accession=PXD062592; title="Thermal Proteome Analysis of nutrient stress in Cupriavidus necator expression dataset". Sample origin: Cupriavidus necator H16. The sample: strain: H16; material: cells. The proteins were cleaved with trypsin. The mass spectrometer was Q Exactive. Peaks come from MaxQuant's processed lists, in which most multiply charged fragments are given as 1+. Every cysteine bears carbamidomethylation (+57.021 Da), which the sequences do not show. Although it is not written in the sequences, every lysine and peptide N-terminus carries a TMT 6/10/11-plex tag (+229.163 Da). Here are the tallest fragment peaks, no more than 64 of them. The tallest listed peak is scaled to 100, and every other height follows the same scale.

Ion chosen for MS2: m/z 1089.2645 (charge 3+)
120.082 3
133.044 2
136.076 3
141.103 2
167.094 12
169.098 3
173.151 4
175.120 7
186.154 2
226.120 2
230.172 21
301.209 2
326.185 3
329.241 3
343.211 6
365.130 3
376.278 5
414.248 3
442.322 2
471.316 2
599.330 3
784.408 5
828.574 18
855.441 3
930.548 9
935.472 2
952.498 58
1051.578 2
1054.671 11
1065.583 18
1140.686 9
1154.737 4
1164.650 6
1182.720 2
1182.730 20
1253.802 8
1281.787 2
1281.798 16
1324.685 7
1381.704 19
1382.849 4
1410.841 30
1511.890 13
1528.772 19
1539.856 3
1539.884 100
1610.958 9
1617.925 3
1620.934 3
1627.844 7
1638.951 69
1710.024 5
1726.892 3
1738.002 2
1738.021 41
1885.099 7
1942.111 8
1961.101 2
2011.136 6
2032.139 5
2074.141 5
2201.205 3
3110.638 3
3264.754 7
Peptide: AGLKPEQVEEVVFGCVLPAGQGQAPAR - 99%
Mods: only the fixed ones
Theoretical neutral mass: 3264.7695 Da
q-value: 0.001
Protein match: Acetyl-CoA C-acyltransferase (H16_A0170, Q0KF99)
Location: 41-67
Taxon: Cupriavidus necator
Stretches of unproven order: G2-L3, P5-E6, G20-Q21, G22-Q23, P25-A26
Annotation: imm F = 120.082, imm C(cam) = 133.044, PA-CO internal = 141.103, PA internal = 169.098, y_1 = 175.120, PAG internal = 226.120, cleaved tag = 230.172, b_1 = 301.209, y_3-NH3 = 326.185, y_3 = 343.211, FGC internal = 365.130, y_4 = 414.248, b_3 = 471.316, y_6 = 599.330, y_8 = 784.408, b_4 = 828.574, y_9 = 855.441, y_10-NH3 = 935.472, y_10 = 952.498, b_15^2 = 1051.578, b_6 = 1054.671, y_11 = 1065.583, a_7 = 1154.737, y_12 = 1164.650, b_7 = 1182.720, a_8 = 1253.802, b_8 = 1281.798, y_13 = 1324.685, y_14 = 1381.704, a_9 = 1382.849, b_9 = 1410.841, a_10 = 1511.890, y_15 = 1528.772, b_10 = 1539.884, a_11 = 1610.958, b_11-H2O = 1620.934, y_16 = 1627.844, b_11 = 1638.951, a_12 = 1710.024, b_12 = 1738.021, b_13 = 1885.099, b_14 = 1942.111, b_16 = 2201.205